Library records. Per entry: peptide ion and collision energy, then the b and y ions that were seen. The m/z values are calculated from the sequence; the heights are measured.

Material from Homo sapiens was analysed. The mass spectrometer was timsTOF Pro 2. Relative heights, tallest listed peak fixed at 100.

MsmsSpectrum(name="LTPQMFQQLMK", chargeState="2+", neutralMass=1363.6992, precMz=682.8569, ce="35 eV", peakList={1150.575: (48, "y9"), 1087.560: (28, "b9"), 1053.522: (51, "y8"), 925.463: (63, "y7"), 846.418: (15, "b7"), 794.423: (100, "y6"), 718.359: (32, "b6"), 647.354: (83, "y5"), 571.291: (12, "b5"), 519.296: (50, "y4"), 391.237: (12, "y3"), 278.153: (57, "y2"), 215.139: (61, "b2")})

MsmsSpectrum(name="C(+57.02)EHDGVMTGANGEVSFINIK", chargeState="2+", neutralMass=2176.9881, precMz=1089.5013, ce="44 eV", peakList={1457.578: (46, "b14"), 1248.658: (54, "y12"), 829.297: (79, "b7"), 721.424: (23, "y6"), 698.256: (100, "b6"), 599.188: (73, "b5"), 542.166: (67, "b4"), 487.324: (21, "y4"), 374.240: (83, "y3")})

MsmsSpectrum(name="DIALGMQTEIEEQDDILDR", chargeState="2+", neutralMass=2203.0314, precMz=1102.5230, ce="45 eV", peakList={1374.638: (32, "y11"), 1330.620: (29, "b12"), 1245.596: (40, "y10"), 1201.577: (15, "b11"), 1132.512: (28, "y9"), 1072.534: (35, "b10"), 1003.469: (13, "y8"), 959.450: (57, "b9"), 874.427: (33, "y7"), 830.408: (28, "b8"), 746.368: (29, "y6"), 729.360: (13, "b7"), 631.341: (13, "y5"), 601.301: (52, "b6"), 516.314: (13, "y4"), 470.261: (67, "b5"), 413.239: (71, "b4"), 403.230: (87, "y3"), 300.155: (100, "b3"), 290.146: (39, "y2"), 229.118: (41, "b2")})

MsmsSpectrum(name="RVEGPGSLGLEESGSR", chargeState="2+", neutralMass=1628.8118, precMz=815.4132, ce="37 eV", peakList={1095.579: (18, "b11"), 966.537: (18, "b10"), 853.453: (82, "b9"), 834.395: (21, "y8"), 664.290: (68, "y6"), 535.247: (20, "y5"), 406.204: (100, "y4"), 385.219: (48, "b3")})

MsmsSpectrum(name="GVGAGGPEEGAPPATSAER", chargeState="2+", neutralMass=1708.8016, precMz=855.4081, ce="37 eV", peakList={956.480: (49, "y10"), 882.395: (89, "b11"), 828.421: (70, "y8"), 811.358: (49, "b10"), 731.368: (100, "y7"), 625.294: (21, "b8"), 342.177: (47, "b5")})

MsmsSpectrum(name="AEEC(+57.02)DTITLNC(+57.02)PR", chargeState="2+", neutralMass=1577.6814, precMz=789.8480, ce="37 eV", peakList={1249.566: (12, "y10"), 1089.536: (26, "y9"), 974.509: (64, "y8"), 920.367: (58, "b8"), 873.461: (44, "y7"), 819.319: (13, "b7"), 760.377: (100, "y6"), 706.235: (31, "b6"), 659.329: (64, "y5"), 605.187: (34, "b5"), 546.245: (45, "y4"), 490.160: (45, "b4"), 432.202: (26, "y3"), 330.130: (38, "b3"), 272.172: (48, "y2")})

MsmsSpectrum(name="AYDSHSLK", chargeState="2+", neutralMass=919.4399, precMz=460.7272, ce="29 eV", peakList={849.410: (18, "y7"), 686.347: (100, "y6"), 661.258: (12, "b6"), 574.226: (16, "b5"), 571.320: (16, "y5"), 484.288: (20, "y4"), 350.135: (9, "b3"), 347.229: (22, "y3"), 260.197: (3, "y2"), 235.108: (9, "b2")})

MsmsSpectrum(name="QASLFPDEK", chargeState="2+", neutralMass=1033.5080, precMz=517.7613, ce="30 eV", peakList={906.457: (6, "y8"), 835.420: (17, "y7"), 748.388: (11, "y6"), 635.304: (63, "y5"), 488.235: (100, "y4"), 400.219: (3, "b4"), 391.182: (25, "y3"), 287.135: (6, "b3"), 276.155: (19, "y2")})

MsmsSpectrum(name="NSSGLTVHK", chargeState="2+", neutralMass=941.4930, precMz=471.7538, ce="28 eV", peakList={828.457: (11, "y8"), 741.425: (63, "y7"), 654.393: (100, "y6"), 597.372: (44, "y5"), 484.288: (73, "y4"), 383.240: (11, "y3"), 346.136: (39, "b4"), 284.172: (27, "y2")})

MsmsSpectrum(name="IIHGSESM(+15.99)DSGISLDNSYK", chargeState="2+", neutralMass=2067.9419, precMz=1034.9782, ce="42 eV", peakList={1083.532: (52, "y10"), 996.500: (24, "y9"), 986.425: (50, "b9"), 871.398: (93, "b8"), 739.362: (22, "y6"), 637.330: (46, "b6"), 626.278: (89, "y5"), 511.251: (26, "y4"), 508.288: (100, "b5"), 421.256: (54, "b4")})

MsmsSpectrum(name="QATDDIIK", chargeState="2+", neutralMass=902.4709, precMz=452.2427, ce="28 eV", peakList={775.420: (23, "y7"), 757.373: (19, "b7"), 704.383: (45, "y6"), 644.289: (16, "b6"), 531.205: (21, "b5"), 488.308: (100, "y4"), 416.178: (12, "b4"), 373.281: (35, "y3"), 260.197: (19, "y2")})

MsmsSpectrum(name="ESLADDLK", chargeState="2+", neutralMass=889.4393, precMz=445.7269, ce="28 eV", peakList={761.404: (29, "y7"), 674.372: (12, "y6"), 561.288: (100, "y5"), 490.251: (83, "y4"), 375.224: (38, "y3"), 260.197: (93, "y2")})

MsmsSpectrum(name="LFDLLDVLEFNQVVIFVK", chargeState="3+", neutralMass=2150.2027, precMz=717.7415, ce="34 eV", peakList={1222.683: (31, "y10"), 1205.645: (27, "b10"), 1093.641: (26, "y9"), 946.572: (26, "y8"), 929.534: (58, "b8"), 832.529: (27, "y7"), 816.450: (45, "b7"), 717.921: (57, "y12(2+)"), 717.382: (24, "b6"), 704.471: (60, "y6"), 668.387: (71, "y11(2+)"), 605.402: (100, "y5"), 602.355: (52, "b5"), 547.324: (67, "y9(2+)"), 506.334: (48, "y4"), 489.271: (57, "b4"), 473.790: (79, "y8(2+)"), 416.768: (77, "y7(2+)"), 393.250: (63, "y3"), 376.187: (12, "b3"), 261.160: (12, "b2"), 246.181: (81, "y2")})